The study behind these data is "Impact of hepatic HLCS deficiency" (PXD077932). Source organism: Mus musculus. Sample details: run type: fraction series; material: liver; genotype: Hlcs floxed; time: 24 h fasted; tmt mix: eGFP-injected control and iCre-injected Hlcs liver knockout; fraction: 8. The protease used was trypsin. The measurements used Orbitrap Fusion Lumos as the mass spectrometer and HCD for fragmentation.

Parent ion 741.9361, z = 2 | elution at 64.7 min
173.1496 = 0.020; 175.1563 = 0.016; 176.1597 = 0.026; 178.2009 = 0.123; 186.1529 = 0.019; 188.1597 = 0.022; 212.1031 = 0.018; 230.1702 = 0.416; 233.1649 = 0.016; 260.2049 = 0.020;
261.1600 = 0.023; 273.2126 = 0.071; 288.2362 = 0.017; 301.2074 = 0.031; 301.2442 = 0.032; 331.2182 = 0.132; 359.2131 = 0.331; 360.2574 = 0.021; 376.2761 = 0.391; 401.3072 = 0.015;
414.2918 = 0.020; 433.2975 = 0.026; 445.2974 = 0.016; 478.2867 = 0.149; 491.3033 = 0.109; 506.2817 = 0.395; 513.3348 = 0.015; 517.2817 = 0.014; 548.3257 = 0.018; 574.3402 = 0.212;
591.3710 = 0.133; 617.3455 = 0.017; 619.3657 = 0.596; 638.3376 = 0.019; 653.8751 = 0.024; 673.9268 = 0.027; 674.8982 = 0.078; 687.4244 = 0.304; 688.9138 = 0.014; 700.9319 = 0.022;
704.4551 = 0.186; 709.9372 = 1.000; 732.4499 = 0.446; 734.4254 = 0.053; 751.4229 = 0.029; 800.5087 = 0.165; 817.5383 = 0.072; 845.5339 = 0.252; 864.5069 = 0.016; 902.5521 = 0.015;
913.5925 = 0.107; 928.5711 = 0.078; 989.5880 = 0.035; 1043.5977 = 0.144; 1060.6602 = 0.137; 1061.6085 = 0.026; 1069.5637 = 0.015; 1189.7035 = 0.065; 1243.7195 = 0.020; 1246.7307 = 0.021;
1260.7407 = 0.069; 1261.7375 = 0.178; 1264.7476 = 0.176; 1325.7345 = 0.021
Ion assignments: {"376.2761": "y1 +K[+229.1629]", "491.3033": "y2 +D", "638.3376": "y3 +M[+15.9949]", "751.4229": "y4 +L", "864.5069": "y5 +I", "359.2131": "b1 +[+229.1629]-E", "506.2817": "b2 +F", "619.3657": "b3 +L", "732.4499": "b4 +I", "845.5339": "b5 +L", "574.3402": "y3-64", "687.4244": "y4-64", "800.5087": "y5-64", "913.5925": "y6-64", "1060.6602": "y7-64", "928.5711": "b6-64", "1043.5977": "b7-64", "331.2182": "a1", "478.2867": "a2", "591.3710": "a3", "704.4551": "a4", "817.5383": "a5", "709.9372": "parent-64^2", "233.1649": "FL-28 internal", "261.1600": "FL internal", "230.1702": "intact tag"}
Peptide matches:
1. [+229.1629]-EFLILM[+15.9949]DK[+229.1629], high
Modifications: a TMT 6/10/11-plex tag on the N-terminus, oxidation on M6 and a TMT 6/10/11-plex tag on K8 | Theoretical neutral mass: 1481.8569 Da | Explained intensity: 80% | Bonds covered: 7 of 7 | Protein: Cytochrome P450 2C29 (Cyp2c29, Q64458) | Species: Mus musculus | Precursor neutral mass: 1481.858 Da | Order not shown by the fragments: none